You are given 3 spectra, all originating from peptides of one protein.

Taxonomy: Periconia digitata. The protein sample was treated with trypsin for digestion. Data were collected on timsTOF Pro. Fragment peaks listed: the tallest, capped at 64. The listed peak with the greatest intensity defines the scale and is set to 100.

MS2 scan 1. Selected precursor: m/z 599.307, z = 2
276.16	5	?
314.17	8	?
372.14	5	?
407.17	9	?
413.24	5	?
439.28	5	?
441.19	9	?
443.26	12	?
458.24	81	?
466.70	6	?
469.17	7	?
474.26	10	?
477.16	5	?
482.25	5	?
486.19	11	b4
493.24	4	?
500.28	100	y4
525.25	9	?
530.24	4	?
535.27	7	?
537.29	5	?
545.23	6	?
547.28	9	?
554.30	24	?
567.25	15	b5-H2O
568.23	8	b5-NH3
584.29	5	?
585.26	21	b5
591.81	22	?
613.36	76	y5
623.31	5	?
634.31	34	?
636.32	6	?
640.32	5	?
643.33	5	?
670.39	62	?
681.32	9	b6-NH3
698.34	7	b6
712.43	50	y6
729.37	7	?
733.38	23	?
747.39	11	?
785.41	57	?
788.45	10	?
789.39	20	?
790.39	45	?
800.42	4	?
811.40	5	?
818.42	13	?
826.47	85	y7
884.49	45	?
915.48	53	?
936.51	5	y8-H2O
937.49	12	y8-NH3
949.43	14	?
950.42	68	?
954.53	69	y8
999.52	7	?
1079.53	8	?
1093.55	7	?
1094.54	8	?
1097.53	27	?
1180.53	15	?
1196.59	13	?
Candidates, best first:
1. NEQNVLPLDR, 0.99

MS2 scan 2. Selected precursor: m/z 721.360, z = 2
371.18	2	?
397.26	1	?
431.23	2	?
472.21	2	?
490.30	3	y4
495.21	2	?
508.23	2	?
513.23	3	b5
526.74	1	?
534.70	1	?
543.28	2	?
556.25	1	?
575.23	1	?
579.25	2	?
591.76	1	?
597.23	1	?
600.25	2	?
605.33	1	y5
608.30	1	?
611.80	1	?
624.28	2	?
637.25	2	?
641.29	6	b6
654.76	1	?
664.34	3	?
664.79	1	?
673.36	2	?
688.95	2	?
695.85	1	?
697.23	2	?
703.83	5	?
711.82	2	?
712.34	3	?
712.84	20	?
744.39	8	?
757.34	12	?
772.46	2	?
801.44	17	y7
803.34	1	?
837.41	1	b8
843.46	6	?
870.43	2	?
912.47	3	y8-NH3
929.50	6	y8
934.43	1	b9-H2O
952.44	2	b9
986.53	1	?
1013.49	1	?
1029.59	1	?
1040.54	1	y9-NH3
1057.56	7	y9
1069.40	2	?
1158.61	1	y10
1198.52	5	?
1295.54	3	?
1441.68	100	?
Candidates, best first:
1. DPATQQPVDFPVK, 0.99
Another precursor seems to contribute: DLENQVAELQQR, charge 2, m/z 721.86; its peaks: y3 431.23; y5 673.36; y6 744.39; y7 843.46

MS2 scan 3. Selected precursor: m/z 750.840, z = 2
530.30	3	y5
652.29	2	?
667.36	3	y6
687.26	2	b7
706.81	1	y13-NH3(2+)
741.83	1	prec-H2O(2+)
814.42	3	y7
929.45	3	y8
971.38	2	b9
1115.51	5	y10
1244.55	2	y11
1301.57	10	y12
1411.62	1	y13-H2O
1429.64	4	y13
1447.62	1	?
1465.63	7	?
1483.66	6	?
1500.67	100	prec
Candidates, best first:
1. AQGEGEDFHGNIAR, 0.99

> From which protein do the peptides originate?
Probable beta-glucosidase E (PDIGIT_LOCUS1362, A0A9W4U620).

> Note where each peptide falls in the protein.
AQGEGEDFHGNIAR (483-496), NEQNVLPLDR (508-517), DPATQQPVDFPVK (904-916).

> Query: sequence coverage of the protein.
Coverage by residue: 37 of 999 (4%).